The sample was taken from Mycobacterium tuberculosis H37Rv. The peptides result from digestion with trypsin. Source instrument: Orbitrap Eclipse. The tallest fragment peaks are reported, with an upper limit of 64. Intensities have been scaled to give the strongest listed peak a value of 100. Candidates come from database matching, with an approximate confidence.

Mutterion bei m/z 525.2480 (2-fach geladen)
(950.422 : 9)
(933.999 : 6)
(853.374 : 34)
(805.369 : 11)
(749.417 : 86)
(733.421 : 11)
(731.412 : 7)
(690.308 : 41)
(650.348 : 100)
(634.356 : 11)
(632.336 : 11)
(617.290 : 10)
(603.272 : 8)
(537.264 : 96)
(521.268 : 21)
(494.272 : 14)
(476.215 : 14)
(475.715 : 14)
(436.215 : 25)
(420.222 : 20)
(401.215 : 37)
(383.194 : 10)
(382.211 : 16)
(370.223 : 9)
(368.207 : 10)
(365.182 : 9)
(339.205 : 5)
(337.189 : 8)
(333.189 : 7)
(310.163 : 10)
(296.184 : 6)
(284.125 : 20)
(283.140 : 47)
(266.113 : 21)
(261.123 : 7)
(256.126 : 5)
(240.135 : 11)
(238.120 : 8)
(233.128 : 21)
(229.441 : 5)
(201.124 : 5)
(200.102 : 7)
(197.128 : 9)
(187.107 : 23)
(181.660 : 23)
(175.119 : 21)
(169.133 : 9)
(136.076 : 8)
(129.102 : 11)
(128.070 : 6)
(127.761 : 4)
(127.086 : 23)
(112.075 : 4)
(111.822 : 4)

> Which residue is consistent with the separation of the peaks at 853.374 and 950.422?
The gap is 97.048, which matches proline (P), residue mass 97.053.

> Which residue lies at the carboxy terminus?
Residue: arginine (R).

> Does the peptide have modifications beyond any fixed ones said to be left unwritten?
The answer is no.

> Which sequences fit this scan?
VPYSSDPER
Match confidence: confident

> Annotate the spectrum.
136.076	immonium Y
169.133	a2
175.119	y1
197.128	b2
401.215	y3
475.715	y8^2
476.215	y8^2 iso1
603.272	y5
690.308	y6
853.374	y7
950.422	y8

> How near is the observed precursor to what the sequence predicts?
Using the theoretical m/z of 525.2485, one obtains an error of -1.0 ppm.

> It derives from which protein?
Uncharacterized HTH-type transcriptional regulator Rv3095 (Rv3095, P9WMG3), residues 71 to 79.

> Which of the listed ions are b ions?
b2.